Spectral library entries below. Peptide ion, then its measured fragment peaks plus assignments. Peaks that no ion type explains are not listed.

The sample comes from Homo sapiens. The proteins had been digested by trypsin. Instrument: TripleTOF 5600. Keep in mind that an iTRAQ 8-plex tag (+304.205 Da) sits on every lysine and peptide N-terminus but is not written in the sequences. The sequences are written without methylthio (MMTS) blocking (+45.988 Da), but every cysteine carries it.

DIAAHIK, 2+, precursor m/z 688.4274
420.240	31 "b1"
451.312	13 "y1"
505.322	3 "a2"
533.325	10 "b2"
564.405	14 "y2"
604.360	14 "b3"
675.407	21 "b4"
679.424	3 "p-H2O 2+"
772.504	6 "y4"
812.458	5 "b5"
925.543	3 "b6"
956.628	5 "y6"
1375.850	100 "p"
Chance of being right: 99%

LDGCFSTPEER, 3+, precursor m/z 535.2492
158.094	24 "y1-NH3"
175.119	51 "y1"
304.165	52 "y2"
305.212	35 "intact tag"
513.231	20 "y4-NH3"
530.258	100 "y4"
533.320	55 "b2"
590.351	47 "b3"
718.328	39 "y6"
739.328	39 "b4"
865.400	8 "y7"
Chance of being right: 99%

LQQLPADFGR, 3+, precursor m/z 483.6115
175.120	22 "y1"
215.117	13 "y2-NH3"
284.125	15 "internal-PAD"
305.211	42 "intact tag"
362.186	8 "y3-NH3"
379.212	59 "y3"
390.296	13 "a1"
418.293	97 "b1"
494.234	16 "y4"
518.370	7 "a2"
546.353	51 "b2"
565.277	15 "y5"
645.303	8 "y6-NH3"
657.382	5 "b3-NH3"
662.326	100 "y6"
674.407	52 "b3"
Chance of being right: 99%